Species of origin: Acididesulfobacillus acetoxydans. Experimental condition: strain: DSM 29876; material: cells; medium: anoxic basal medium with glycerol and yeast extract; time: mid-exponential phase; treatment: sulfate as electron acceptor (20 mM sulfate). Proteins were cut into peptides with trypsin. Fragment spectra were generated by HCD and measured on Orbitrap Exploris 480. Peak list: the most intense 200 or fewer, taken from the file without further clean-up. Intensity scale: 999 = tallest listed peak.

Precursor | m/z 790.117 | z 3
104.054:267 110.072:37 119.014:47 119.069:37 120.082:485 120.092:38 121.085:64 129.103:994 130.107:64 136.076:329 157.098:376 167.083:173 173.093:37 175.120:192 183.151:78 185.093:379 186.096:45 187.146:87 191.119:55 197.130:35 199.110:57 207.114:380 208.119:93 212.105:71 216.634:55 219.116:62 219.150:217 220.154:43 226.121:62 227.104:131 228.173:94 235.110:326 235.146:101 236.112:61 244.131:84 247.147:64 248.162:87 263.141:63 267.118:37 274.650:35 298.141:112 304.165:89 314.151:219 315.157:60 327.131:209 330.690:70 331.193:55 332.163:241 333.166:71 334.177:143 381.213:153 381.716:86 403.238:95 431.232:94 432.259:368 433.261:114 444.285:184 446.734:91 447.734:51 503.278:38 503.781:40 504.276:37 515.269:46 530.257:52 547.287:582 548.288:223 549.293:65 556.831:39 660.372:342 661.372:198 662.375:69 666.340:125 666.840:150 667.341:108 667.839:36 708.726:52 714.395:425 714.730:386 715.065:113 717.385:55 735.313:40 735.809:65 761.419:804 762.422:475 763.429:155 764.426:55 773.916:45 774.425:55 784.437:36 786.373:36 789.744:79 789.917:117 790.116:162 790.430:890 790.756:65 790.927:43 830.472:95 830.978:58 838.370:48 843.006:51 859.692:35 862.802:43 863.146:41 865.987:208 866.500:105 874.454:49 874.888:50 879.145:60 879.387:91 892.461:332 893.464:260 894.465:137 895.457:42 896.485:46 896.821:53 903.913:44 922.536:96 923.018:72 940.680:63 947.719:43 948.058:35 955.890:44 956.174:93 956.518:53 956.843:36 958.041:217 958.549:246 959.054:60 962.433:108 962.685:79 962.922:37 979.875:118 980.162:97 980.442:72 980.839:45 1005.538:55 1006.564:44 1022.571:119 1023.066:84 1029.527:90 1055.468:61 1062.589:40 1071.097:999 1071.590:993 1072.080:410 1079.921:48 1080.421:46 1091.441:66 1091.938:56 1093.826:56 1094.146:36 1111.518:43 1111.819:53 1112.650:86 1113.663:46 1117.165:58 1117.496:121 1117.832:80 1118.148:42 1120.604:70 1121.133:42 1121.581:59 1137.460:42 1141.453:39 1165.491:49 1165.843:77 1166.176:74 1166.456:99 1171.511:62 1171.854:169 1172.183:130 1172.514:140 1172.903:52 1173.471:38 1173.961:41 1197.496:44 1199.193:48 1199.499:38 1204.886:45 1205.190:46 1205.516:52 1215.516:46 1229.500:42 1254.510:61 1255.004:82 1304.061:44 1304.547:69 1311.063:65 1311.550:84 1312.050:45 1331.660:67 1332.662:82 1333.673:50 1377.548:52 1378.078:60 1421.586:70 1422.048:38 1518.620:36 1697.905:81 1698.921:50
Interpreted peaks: 248.162 = y2 +TK, 444.285 = y4 +PV, 761.419 = y7 +STE, 381.213 = y7^2, 1029.527 = y10 +PNG, 515.269 = y10^2, 717.385 = y13^2 +RFT, 773.916 = y14^2 +L, 830.472 = y15^2 +I, 865.987 = y16^2 +A, 922.536 = y17^2 +L, 958.041 = y18^2 +A, 1022.571 = y19^2 +E, 1071.097 = y20^2 +P, 714.395 = y20^3, 1120.604 = y21^2 +V, 228.173 = b2 +KV, 129.103 = y1-H2O, 1062.589 = y20-NH3^2, 403.238 = b8-NH3^2, 784.437 = parent-NH3^3, 790.116 = parent^3, 120.082 = imm. F, 121.085 = imm. F isotope, 130.107 = y1-H2O isotope, 381.716 = y7^2 isotope, 714.730 = y20^3 isotope, 715.065 = y20^3 2nd isotope, 762.422 = y7 isotope, 763.429 = y7 2nd isotope, 764.426 = y7 3rd isotope, 830.978 = y15^2 isotope, 958.549 = y18^2 isotope, 959.054 = y18^2 2nd isotope, 1023.066 = y19^2 isotope, 1071.590 = y20^2 isotope
Proposed sequence: KVPEALAILRFTPNGSTEPVTK, 99%
Molecular formula: C107H178N28O32; Monoisotopic mass: 2367.3162 Da; Intensity explained: 34%; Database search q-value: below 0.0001; Source protein: Large ribosomal subunit protein uL22 (rplV, A0A8S0XAN2); Position in protein: 28-49; Order not fixed by the main ion series: R10-T12, P13-G15, S16-E18, P19-V20, T21-K22